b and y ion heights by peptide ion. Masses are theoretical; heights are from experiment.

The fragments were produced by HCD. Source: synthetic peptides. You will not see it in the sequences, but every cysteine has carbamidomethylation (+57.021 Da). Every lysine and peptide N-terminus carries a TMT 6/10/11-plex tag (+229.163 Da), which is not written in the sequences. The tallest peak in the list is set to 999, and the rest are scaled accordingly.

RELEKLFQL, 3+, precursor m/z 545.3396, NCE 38
132.102 542 y1
193.639 171 b1^2
258.161 314 b2^2
260.160 314 y2
314.703 86 b3^2
379.224 342 b4^2
386.271 114 b1
407.229 57 y3
515.314 86 b2
557.853 713 b5^2
614.395 999 b6^2
628.398 57 b3
687.929 999 b7^2
751.958 314 b8^2
757.441 143 b4
877.571 86 y5
1006.613 57 y6
1119.698 29 y7

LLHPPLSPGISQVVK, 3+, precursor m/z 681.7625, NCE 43
297.202 210 b3^2
343.254 749 b1
345.729 90 b4^2
376.276 529 y1
394.255 10 b5^2
450.797 30 b6^2
456.338 999 b2
475.344 420 y2
494.313 30 b7^2
571.350 30 b9^2
574.413 170 y3
593.397 919 b3
690.450 30 b4
702.471 40 y4
789.503 150 y5
900.587 10 b6
902.587 20 y6
959.609 50 y7
987.619 20 b7
1056.661 50 y8
1143.693 10 y9

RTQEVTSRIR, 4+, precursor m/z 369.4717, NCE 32
175.119 999 y1
193.639 111 b1^2
266.172 111 y4^2
288.203 333 y2
308.192 185 b3^2
316.696 444 y5^2
366.230 814 y6^2
372.714 925 b4^2
386.271 37 b1
396.561 296 b8^3
422.248 407 b5^2
430.751 555 y7^2
472.772 185 b6^2
487.319 222 b2
494.780 148 y8^2
516.288 111 b7^2
545.304 259 y9^2
632.384 74 y5
744.420 74 b4
843.489 37 b5

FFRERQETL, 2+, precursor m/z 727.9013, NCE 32
233.150 50 y2
377.239 150 b1
483.280 400 b5^2
490.251 50 y4
539.786 50 y8^2
547.309 200 b6^2
611.830 999 b7^2
646.352 350 y5
662.354 350 b8^2
680.408 150 b3
775.394 150 y6
809.451 250 b4
1078.564 50 y8

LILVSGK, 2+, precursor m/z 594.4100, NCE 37
343.254 999 b1
376.276 130 y1
433.297 290 y2
456.338 769 b2
520.329 809 y3
569.422 669 b3
619.398 629 y4
668.491 400 b4
732.482 689 y5
755.523 150 b5
812.544 30 b6
845.566 579 y6

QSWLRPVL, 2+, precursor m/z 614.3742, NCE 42
132.102 30 y1
231.170 170 y2
328.223 340 y3
358.229 589 b1
445.261 719 b2
450.766 599 b5^2
484.324 140 y4
499.293 60 b6^2
548.827 90 b7^2
597.408 100 y5
631.340 999 b3
744.424 410 b4
783.488 90 y6
870.520 290 y7
900.525 20 b5

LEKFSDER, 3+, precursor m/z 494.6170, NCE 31
175.119 90 y1
304.162 519 y2
343.254 10 b1
415.281 20 b3^2
472.297 10 b2
488.815 20 b4^2
505.777 10 y6^2
532.331 20 b5^2
570.298 10 y7^2
589.845 999 b6^2
654.366 100 b7^2

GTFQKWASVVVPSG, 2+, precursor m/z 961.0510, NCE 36
163.071 10 y2
260.124 290 y3
287.192 10 b1
359.193 30 y4
388.239 20 b2
535.308 20 b3
639.374 300 b7^2
663.366 30 b4
682.890 999 b8^2
732.424 989 b9^2
781.958 909 b10^2
831.493 190 b11^2
1020.624 40 b5
1206.703 30 b6
1277.741 40 b7
1364.773 40 b8
1463.841 40 b9
1562.910 40 b10
1661.978 20 b11

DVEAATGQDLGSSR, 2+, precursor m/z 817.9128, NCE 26
345.197 250 b1
519.289 999 y5
573.308 250 b3
1062.517 250 y11
1116.537 749 b9

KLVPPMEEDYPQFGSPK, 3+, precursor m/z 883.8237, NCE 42
237.168 40 y2^2
294.218 230 b1^2
350.760 490 b2^2
376.276 240 y1
400.294 759 b3^2
448.820 110 b4^2
473.328 999 y2
560.361 120 y3
562.867 40 b6^2
587.428 669 b1
617.382 330 y4
627.388 50 b7^2
691.910 20 b8^2
700.512 629 b2
749.423 110 b9^2
764.450 250 y5
799.581 490 b3
892.509 40 y6
989.562 80 y7
1497.839 10 b9

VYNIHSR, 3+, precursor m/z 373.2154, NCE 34
175.119 370 y1
200.109 400 y3^2
256.651 50 y4^2
262.151 749 y2
329.239 879 b1
395.204 20 y6^2
399.210 999 y3
492.302 839 b2
512.294 150 y4
606.345 939 b3
626.337 70 y5
719.429 80 b4
789.400 70 y6

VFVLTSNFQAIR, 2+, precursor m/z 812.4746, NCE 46
175.119 839 y1
288.203 100 y2
329.239 999 b1
476.307 839 b2
487.299 120 y4
575.375 769 b3
634.367 90 y5
688.460 420 b4
748.410 50 y6
789.507 140 b5
835.442 80 y7
876.539 70 b6
936.490 70 y8
990.582 100 b7
1049.574 80 y9
1137.651 20 b8
1148.642 60 y10
1295.711 70 y11
1449.830 10 b11

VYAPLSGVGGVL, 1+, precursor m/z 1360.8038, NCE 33
329.239 360 b1
492.302 609 b2
501.303 10 y6
563.339 999 b3
588.335 30 y7
660.392 90 b4
773.476 220 b5
798.472 190 y9
860.508 170 b6
869.509 40 y10
917.529 200 b7
1016.598 170 b8
1073.619 70 b9
1130.641 110 b10
1229.709 90 b11

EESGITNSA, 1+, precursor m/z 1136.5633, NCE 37
359.213 420 b1
488.255 500 b2
575.287 350 b3
632.309 999 b4
745.393 390 b5
846.441 160 b6
960.484 140 b7
1047.516 40 b8